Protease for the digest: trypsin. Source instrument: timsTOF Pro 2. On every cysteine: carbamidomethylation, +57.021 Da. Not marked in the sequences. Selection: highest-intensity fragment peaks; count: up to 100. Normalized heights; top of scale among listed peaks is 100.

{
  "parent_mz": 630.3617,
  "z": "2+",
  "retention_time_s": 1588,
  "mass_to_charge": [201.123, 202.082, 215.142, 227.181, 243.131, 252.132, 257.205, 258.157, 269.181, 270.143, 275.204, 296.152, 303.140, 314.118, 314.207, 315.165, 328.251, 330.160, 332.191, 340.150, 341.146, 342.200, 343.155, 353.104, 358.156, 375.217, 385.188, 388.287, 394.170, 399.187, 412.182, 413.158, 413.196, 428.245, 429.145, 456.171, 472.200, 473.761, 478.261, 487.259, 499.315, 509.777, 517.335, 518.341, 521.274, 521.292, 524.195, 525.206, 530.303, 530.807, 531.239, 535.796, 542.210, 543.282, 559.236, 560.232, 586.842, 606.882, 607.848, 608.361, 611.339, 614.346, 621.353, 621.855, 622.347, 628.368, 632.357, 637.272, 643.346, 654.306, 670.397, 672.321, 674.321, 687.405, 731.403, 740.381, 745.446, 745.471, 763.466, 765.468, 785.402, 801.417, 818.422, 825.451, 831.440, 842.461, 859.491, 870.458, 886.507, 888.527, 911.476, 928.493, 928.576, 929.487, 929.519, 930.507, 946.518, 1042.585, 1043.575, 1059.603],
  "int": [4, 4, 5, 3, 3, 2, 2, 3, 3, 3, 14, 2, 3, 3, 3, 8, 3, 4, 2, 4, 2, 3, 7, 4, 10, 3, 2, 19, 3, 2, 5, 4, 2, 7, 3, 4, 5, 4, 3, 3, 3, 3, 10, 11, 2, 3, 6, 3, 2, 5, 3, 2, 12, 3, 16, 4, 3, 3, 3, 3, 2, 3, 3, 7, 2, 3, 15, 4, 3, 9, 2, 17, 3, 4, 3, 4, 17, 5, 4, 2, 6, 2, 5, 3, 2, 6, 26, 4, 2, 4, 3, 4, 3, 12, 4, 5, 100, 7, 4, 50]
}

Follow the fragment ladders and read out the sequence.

Precursor: m/z 630.3617; charge: 2+; neutral mass: 1258.709 Da.

y series (read from the C-terminus; start 19.018, water plus a proton):
y2 275.204: +256.186 = perhaps K + K
y3 388.287: +113.083 = L/I
y4 517.335: +129.048 = E
y5 632.357: +115.022 = D
y6 745.446: +113.089 = L/I
y7 859.491: +114.045 = N
y8 946.518: +87.027 = S
y9 1059.603: +113.085 = L/I
End of the y ladder to MH+: 200.11 = a gap that fits L/I + S, or T + V (order open)

The b ions, taken from the N-terminus, build up from a proton (1.007):
b2 201.123: +200.116 = a gap that fits L/I + S, or T + V (order open)
b3 314.207: +113.084 = L/I
b? 628.368: +314.161 = a gap that fits K + W (order open)

Combined: [200.116]LSNLDEL[256.186]. These steps give only the mass of each gap. L stands for leucine or isoleucine, which have the same mass.

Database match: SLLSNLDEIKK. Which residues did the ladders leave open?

SL accounts for the 200.116 gap (calc. 200.116).
KK accounts for the 256.186 gap (calc. 256.190).
The whole peptide comes to 1258.713 Da, against 1258.709 measured.

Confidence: 0.99
Annotation:
275.204,y2
388.287,y3
517.335,y4
632.357,y5
745.446,y6
859.491,y7
946.518,y8
473.761,y8^2
1059.603,y9
530.303,y9^2
586.842,y10^2
201.123,b2
314.207,b3
628.368,b6
499.315,y4-H2O
614.346,y5-H2O
842.461,y7-NH3
928.493,y8-H2O
929.487,y8-NH3
1042.585,y9-NH3
521.292,y9-H2O^2
611.339,b6-NH3
621.353,prec-H2O^2
621.855,prec-NH3^2
202.082,int SN
243.131,int EI
315.165,int LSN
472.200,int NLDE